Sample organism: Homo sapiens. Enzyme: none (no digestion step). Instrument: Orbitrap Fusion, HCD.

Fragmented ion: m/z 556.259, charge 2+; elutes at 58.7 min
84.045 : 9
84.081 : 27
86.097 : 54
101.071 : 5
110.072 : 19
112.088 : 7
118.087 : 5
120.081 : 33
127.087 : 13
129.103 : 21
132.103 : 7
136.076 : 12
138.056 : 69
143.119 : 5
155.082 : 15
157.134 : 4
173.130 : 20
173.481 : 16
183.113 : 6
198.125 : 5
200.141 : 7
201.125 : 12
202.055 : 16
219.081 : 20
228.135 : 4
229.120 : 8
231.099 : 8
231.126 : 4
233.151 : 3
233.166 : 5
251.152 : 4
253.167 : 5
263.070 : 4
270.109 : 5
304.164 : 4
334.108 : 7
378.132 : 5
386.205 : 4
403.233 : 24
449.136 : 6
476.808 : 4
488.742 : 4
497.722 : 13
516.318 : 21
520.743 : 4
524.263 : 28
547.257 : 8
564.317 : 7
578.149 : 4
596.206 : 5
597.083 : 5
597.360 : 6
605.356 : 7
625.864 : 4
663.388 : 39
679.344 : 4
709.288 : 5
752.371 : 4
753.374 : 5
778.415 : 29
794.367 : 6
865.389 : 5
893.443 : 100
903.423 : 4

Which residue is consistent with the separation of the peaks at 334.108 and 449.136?
Here the gap is 115.028, a match for aspartate (D) with its residue mass of 115.027.

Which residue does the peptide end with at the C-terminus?
Valine, symbol V.

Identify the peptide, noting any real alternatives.
AM[Oxidation]DDFIREV, near certain

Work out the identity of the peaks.
y1 118.087; y3 403.233; y4 516.318; y5 663.388; y6 778.415; y7 893.443; y8 2+ 520.743; b2 219.081; b3 334.108; b4 449.136; b5 596.206; b6 709.288; b7 865.389; b8 2+ 497.722; y2-H2O 229.120; y3-NH3 386.205; y8-CH4SO 2+ 488.742; b2-CH4SO 155.082; b3-CH4SO 270.109; prec-CH4SO 2+ 524.263; prec-H2O 2+ 547.257; int(M[Oxidation]D) 263.070; int(DDF) 378.132; immonium E-H2O 84.045; immonium L/I 86.097; immonium R-NH3 112.088; immonium F 120.081

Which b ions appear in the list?
b2, b3, b4, b5, b6, b7 and b8.

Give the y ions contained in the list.
y1, y3, y4, y5, y6, y7 and y8.

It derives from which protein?
Activated CDC42 kinase 1 (TNK2, Q07912), residues 170 to 178.

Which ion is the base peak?
Ion y7 is the peak at m/z 893.443: the last 7 residues (DDFIREV), charge 1+.